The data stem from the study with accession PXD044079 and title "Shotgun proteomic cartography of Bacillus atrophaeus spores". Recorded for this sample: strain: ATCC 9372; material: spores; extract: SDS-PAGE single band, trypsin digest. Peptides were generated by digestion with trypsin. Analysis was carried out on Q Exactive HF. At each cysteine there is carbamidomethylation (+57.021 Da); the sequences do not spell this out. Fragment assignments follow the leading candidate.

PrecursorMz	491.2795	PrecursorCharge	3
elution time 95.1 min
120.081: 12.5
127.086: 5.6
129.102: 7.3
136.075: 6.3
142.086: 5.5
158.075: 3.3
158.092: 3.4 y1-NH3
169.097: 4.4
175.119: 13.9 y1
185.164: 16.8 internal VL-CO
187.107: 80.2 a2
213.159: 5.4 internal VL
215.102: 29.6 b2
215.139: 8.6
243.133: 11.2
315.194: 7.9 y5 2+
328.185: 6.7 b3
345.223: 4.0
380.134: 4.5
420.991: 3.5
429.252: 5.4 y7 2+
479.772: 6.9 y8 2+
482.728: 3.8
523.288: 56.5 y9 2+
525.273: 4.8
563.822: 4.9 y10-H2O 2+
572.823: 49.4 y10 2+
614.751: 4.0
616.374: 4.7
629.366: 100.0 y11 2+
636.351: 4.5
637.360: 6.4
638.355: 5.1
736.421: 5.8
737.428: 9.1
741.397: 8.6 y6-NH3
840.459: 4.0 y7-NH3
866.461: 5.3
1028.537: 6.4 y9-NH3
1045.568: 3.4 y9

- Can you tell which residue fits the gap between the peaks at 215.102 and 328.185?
  The peaks are 113.083 apart, matching leucine or isoleucine (L/I) with residue mass 113.084.

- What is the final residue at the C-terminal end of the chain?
  Residue: arginine (R).

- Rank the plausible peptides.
  DVLVSTVEALNRR
Assignment confidence: confident, 99%

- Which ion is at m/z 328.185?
  The signal at m/z 328.185 is annotated b3: the first 3 residues (DVL), charge 1+.

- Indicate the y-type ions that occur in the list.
  y1, y5, y7, y8, y9, y10 and y11.

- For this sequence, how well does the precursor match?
  Compared with the calculated m/z (491.2791), the error amounts to +0.8 ppm.

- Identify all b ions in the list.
  b2 and b3.